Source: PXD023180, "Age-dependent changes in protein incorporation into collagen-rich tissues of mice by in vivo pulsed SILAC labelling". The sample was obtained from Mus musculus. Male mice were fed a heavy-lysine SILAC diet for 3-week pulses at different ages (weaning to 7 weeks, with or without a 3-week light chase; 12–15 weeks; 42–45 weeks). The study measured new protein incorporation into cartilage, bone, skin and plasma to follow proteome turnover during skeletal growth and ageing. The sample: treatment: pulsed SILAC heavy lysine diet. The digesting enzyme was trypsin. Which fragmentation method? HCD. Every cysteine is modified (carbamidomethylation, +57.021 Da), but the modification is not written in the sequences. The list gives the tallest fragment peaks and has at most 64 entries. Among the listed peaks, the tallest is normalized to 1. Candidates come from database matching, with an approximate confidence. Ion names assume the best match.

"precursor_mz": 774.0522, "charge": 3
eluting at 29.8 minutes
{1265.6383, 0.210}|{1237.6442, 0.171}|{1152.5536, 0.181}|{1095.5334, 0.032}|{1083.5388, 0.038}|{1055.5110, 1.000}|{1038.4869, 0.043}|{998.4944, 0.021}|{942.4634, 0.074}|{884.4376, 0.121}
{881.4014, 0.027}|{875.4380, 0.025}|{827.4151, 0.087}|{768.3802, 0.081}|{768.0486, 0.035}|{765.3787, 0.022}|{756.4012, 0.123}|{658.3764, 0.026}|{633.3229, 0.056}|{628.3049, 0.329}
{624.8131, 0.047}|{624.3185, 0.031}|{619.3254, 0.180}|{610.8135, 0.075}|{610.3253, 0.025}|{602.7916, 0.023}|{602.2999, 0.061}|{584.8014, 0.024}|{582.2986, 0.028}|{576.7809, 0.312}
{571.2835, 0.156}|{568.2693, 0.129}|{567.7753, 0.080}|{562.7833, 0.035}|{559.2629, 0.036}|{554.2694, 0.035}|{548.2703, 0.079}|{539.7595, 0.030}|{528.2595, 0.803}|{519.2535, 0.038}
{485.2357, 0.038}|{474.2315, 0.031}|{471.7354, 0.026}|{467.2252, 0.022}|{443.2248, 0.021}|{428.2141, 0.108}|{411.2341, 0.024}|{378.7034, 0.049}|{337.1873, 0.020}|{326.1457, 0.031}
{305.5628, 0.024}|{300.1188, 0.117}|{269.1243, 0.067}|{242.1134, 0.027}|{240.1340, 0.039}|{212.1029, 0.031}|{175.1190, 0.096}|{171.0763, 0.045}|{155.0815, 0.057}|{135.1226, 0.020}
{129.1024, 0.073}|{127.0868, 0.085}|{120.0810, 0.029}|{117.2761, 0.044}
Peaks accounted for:
m/z 1055.51: y10
m/z 528.26: y10++
m/z 628.30: y6
m/z 576.78: b13++
m/z 1265.64: b14
m/z 1152.55: b13
m/z 1237.64: a14
m/z 571.28: y5
m/z 568.27: b13-NH3++
m/z 756.40: y7
m/z 884.44: b10
m/z 300.12: int(P(ox)GE)
m/z 428.21: int(P(ox)GEK)
m/z 175.12: y1
m/z 827.42: b9
m/z 127.09: a2
m/z 768.38: precursor-NH3+++
m/z 567.78: b13-H2O++
m/z 548.27: b12++
m/z 942.46: y9
m/z 269.12: int(GPN)
m/z 602.30: b6
m/z 155.08: b2
m/z 633.32: b14++
m/z 378.70: y7++
m/z 624.81: b14-NH3++
m/z 171.08: int(P(ox)G)
m/z 1038.49: y10-NH3
m/z 1083.54: y22++
m/z 485.24: int(P(ox)GEKG)
m/z 519.25: y10-H2O++
m/z 768.05: precursor-H2O+++
m/z 1095.53: b12
m/z 474.23: y4
m/z 212.10: int(PN)
m/z 326.15: int(GPNG)
m/z 624.32: b14-H2O++
m/z 539.76: b12-NH3++
m/z 120.08: Imm-F
m/z 242.11: b3
m/z 471.74: y9++
m/z 875.44: b19++
m/z 584.80: y11++
m/z 443.22: y8++
Top candidate: GPSGFRGPAGPNGIP(ox)GEKGPP(ox)GER
Estimated confidence: likely